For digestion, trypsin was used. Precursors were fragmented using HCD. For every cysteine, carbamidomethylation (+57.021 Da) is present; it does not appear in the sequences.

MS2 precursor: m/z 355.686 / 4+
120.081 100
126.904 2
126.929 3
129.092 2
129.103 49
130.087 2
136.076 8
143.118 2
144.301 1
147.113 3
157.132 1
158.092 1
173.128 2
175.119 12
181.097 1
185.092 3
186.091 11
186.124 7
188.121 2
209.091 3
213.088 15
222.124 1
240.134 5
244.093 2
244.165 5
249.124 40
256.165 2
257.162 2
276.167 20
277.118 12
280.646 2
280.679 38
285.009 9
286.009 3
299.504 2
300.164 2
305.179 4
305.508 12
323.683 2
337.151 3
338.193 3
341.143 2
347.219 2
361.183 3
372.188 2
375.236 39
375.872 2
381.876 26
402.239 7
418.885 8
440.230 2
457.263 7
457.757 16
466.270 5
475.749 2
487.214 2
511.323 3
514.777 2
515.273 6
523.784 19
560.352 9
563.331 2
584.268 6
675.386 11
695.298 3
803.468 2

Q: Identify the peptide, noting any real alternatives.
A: FEPDQKDGKVTR
Certainty: near certain

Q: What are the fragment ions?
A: 175.119 is y1 | 276.167 is y2 | 375.236 is y3 | 188.121 is y3^2 | 560.352 is y5 | 280.679 is y5^2 | 338.193 is y6^2 | 803.468 is y7 | 402.239 is y7^2 | 466.270 is y8^2 | 523.784 is y9^2 | 381.876 is y10^3 | 277.118 is b2 | 158.092 is y1-NH3 | 457.263 is y8-H2O^2 | 457.757 is y8-NH3^2 | 514.777 is y9-H2O^2 | 515.273 is y9-NH3^2 | 249.124 is a2 | 185.092 is PD-CO internal | 186.124 is GK internal | 213.088 is PD internal | 244.093 is DQ internal | 257.162 is QK internal | 341.143 is PDQ internal | 372.188 is DQK internal | 487.214 is DQKD internal | 584.268 is PDQKD internal | 120.081 is Imm-F

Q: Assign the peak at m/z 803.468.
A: The m/z 803.468 peak is y7, meaning the last 7 residues (KDGKVTR), charge 1+.

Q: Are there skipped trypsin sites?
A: 2 found, after K6 and K9.